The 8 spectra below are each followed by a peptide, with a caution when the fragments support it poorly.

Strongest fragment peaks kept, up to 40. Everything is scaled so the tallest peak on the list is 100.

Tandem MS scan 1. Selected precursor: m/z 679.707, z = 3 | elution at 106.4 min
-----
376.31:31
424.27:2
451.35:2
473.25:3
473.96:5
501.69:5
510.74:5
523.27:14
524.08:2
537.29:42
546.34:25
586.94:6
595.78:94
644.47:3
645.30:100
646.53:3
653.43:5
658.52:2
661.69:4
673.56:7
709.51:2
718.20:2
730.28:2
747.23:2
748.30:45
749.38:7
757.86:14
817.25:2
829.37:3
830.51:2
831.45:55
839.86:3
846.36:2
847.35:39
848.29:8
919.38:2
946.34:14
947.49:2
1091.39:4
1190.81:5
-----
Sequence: (tmt)-SAPDFTATAVVD(-h2o)GAFK(tmt)
Confidence: 85%
Close rivals: n/a
Bond coverage: 8 of 15
Ion assignments:
y1	376.31
y6^2	424.27
b8-H2O^2	501.69
b8^2	510.74
y2	523.27
y2 M+1	524.08
b9-H2O^2	537.29
b9^2	546.34
b10^2 or y10^2	595.78
b11^2	645.30
b5	747.23
y5	748.30
y5 M+1	749.38
b14^2	757.86
y6-H2O	829.37
b15^2	831.45
y6	847.35
b7	919.38
y7	946.34
y7 M+1	947.49
b9	1091.39

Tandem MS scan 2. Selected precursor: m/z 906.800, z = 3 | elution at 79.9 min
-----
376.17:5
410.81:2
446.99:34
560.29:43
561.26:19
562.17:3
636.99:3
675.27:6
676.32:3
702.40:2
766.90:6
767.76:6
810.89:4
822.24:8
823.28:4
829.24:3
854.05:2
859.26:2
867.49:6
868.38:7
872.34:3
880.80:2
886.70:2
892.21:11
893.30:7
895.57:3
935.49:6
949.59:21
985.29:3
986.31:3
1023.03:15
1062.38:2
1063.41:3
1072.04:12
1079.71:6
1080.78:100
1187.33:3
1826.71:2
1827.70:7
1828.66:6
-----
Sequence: (tmt)-YREVN(deam)GLPIMESNYFDPSK(tmt)
Confidence: 90%
Close rivals: n/a
Bond coverage: 10 of 18
Ion assignments:
y1	376.17
b5^2	446.99
y3	560.29
y3 M+1	561.26
b9^2	636.99
y4	675.27
y4 M+1	676.32
b10^2	702.40
b11^2	766.90
y5	822.24
y5 M+1	823.28
b13^2	867.49
b5	892.21
b5 M+1	893.30
y6	985.29
y6 M+1	986.31
b7	1062.38
y14	1826.71

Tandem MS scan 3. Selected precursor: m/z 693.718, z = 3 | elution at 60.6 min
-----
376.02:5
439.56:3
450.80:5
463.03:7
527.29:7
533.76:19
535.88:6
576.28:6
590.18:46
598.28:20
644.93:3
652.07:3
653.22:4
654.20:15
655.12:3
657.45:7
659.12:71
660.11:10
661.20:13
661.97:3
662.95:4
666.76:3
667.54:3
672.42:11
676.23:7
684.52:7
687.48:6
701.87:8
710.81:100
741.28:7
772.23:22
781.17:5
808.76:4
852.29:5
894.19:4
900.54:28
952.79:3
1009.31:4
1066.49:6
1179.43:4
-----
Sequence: (tmt)-TPVAPAQN(deam)GIQLPVSNSR
Confidence: 98%
Close rivals: n/a
Bond coverage: 10 of 17
Ion assignments:
y3	376.02
y8^2	450.80
y4	463.03
b3	527.29
b9^2	533.76
y10^2	535.88
b10^2	590.18
b4	598.28
b11^2	654.20
y12^2	657.45
y6	659.12
y6 M+1	660.11
b12-H2O^2	701.87
b12^2	710.81
y14^2	741.28
y7	772.23
b14^2	808.76
b15^2	852.29
y8 or b16-H2O^2	900.54
b8	1009.31
b9	1066.49
b10	1179.43

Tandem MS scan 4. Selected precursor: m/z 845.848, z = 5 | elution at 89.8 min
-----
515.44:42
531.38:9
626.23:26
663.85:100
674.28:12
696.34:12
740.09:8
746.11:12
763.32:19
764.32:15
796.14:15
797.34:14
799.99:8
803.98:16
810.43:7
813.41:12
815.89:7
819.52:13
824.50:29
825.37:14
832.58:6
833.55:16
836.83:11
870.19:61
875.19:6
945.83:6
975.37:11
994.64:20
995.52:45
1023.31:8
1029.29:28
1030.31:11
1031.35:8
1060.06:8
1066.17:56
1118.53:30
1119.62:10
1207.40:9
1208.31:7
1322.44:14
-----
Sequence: (tmt)-K(tmt)LGEHAC(cam)PFTFEIPPNLPC(cam)SVTLQPGPEDTGK(tmt) at M+1
Confidence: 60%
Close rivals: n/a
Ion assignments:
y8^2	515.44
b18^3	836.83
b13^2	995.52
b24^3	1066.17
y19^2	1118.53

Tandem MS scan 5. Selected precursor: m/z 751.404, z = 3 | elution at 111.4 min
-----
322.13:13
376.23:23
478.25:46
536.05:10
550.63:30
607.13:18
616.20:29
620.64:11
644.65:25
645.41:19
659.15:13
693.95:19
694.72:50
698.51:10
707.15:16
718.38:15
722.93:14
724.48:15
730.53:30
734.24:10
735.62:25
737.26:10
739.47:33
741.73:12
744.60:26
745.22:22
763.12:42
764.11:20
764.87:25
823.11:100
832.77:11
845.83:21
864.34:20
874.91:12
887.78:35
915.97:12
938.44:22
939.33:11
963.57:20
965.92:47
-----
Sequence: (tmt)-MTQNIETALGVTGVEGVFR at M+1
Confidence: 90%
Close rivals: n/a
Bond coverage: 8 of 18
Ion assignments:
y2	322.13
y4	478.25
y5	607.13
b9^2	616.20
b11^2	694.72
y7	763.12
y7 M+1	764.11
b14^2	823.11
y8	864.34
b15^2	887.78
b16^2	915.97
y9	963.57
b17^2	965.92

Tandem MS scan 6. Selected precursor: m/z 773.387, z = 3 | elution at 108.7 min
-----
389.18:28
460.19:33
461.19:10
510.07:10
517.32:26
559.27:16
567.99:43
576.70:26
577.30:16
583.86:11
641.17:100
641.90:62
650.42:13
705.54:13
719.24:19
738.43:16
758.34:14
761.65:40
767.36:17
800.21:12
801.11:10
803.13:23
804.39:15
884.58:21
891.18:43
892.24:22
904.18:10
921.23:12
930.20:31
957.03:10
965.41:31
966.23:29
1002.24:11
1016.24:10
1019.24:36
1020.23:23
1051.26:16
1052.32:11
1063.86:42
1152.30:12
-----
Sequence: (tmt)-NSQMITFTFQN(deam)GC(cam)VATLR
Confidence: 90%
Close rivals: n/a
Bond coverage: 10 of 17
Ion assignments:
y3	389.18
y4	460.19
y4 M+1	461.19
y9^2	510.07
y5 or b3	559.27
y10^2	583.86
b9-H2O^2	641.17
b9^2	650.42
y6	719.24
y13^2 or y7-H2O	758.34
p-H2O^3	767.36
b12^2	800.21
b5	803.13
y8	891.18
y8 M+1	892.24
b6	904.18
b14^2	930.20
b15^2	965.41
b16^2	1016.24
y9	1019.24
y9 M+1	1020.23
b7	1051.26
b7 M+1	1052.32
b8	1152.30

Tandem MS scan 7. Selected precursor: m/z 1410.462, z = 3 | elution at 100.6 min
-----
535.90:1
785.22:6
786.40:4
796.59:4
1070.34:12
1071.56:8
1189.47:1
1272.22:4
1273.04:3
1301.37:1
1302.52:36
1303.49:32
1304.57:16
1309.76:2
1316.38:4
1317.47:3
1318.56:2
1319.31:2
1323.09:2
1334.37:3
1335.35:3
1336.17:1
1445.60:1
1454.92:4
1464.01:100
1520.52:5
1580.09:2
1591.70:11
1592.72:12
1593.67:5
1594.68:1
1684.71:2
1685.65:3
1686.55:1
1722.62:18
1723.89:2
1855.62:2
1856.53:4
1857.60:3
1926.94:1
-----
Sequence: (tmt)-ASPATQPPPLLPPSTPGPDATVVGSAPTPLLPPSATAAVK(tmt) at M+2
Confidence: 60%
Close rivals: n/a
Ion assignments:
b6	785.22
y9	1070.34
b10	1189.47
y25^2	1272.22
b11	1302.52
b11 M+1	1303.49
y26^2	1323.09
y14	1591.70
y14 M+1	1592.72
b15	1684.71
b15 M+1	1685.65

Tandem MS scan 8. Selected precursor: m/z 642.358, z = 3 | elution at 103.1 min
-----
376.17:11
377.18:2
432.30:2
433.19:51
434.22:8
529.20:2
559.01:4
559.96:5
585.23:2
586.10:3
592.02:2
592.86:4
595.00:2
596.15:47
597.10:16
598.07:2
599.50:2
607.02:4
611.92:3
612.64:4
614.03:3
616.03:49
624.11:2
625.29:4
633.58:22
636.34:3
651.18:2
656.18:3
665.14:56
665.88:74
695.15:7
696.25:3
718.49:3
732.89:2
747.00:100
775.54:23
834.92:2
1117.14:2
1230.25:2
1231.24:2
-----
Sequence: (tmt)-IWN(deam)GMVGELVYGK(tmt)
Confidence: 90%
Close rivals: n/a
Bond coverage: 6 of 12
Ion assignments:
y1	376.17
y1 M+1	377.18
y2	433.19
y2 M+1	434.22
b2	529.20
y3	596.15
y3 M+1	597.10
y9^2	612.64
b9^2	616.03
p-H2O^3	636.34
b10-H2O^2	656.18
b10^2	665.14
y4	695.15
y4 M+1	696.25
b11^2	747.00
b12^2	775.54

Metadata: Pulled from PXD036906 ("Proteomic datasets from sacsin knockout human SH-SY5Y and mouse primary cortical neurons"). Biological source: Mus musculus. Digested with trypsin. Fragmentation was carried out by CID. MS2 resolution: low (0.5 m/z tolerance).